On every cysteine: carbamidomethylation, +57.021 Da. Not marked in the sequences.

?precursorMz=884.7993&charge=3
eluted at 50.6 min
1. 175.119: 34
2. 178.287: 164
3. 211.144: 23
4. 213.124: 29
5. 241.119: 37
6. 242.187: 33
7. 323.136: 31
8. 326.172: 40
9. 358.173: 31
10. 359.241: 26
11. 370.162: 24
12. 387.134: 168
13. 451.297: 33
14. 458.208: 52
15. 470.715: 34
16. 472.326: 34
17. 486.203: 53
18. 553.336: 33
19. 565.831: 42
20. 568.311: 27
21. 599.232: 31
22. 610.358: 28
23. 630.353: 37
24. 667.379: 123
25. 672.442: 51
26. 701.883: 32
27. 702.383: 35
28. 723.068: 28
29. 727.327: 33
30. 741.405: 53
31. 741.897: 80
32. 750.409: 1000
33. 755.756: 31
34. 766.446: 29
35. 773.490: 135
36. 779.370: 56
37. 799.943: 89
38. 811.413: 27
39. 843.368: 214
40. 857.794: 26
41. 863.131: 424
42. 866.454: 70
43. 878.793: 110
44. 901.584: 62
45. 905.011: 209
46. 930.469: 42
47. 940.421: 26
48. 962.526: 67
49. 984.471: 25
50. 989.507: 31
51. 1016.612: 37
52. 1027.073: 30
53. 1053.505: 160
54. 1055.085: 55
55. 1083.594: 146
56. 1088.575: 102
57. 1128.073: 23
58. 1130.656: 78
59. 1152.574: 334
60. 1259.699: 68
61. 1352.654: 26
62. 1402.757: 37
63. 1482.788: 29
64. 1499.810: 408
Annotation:
- 175.12: y1+
- 359.24: y3+
- 472.33: y4+
- 672.44: y6+
- 773.49: y7+
- 901.58: y8+
- 451.30: y8++
- 1016.61: y9+
- 1130.66: y10+
- 565.83: y10++
- 1259.70: y11+
- 630.35: y11++
- 1402.76: y12+
- 701.88: y12++
- 1499.81: y13+
- 750.41: y13++
- 799.94: y14++
- 905.01: y16++
- 962.53: y17++
- 1055.09: y19++
- 1083.59: y20++
- 755.76: y21+++
- 1482.79: y13-NH3+
- 741.41: y13-H2O++
- 741.90: y13-NH3++
- 211.14: int(PL)
- 213.12: int(PE[+14.0157]-CO)
- 241.12: int(PE[+14.0157])
- 326.17: int(DPL)
- 358.17: int(NDK)
- 370.16: int(PE[+14.0157]E)
- 599.23: int(PE[+14.0157]END)
- 727.33: int(PE[+14.0157]ENDK)
- 702.38: y12++ iso1
Ranked matches: {"QMQVGGKDPLVPE[+14.0157]ENDKTTVIALR": "fairly confident, 90%"}
Modifications: methylation on E13; Chemical formula: C114H194N32O38S; Mass error: -7.2 ppm; Cleavages seen: 17 of 23; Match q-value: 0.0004; Source protein: DNA-directed RNA polymerase subunit omega (rpoZ, P0A802); Order not fixed by the main ion series: Q1-Q3, G6-K7, P9-L10, T19-V20, A22-L23

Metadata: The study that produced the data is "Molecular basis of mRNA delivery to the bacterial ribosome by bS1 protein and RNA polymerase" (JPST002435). In terms of species, the sample is from Escherichia coli. Sample conditions: fraction: peptide SEC fraction 7. Proteolysis: trypsin. Recorded with HCD fragmentation (instrument: Orbitrap Fusion Lumos).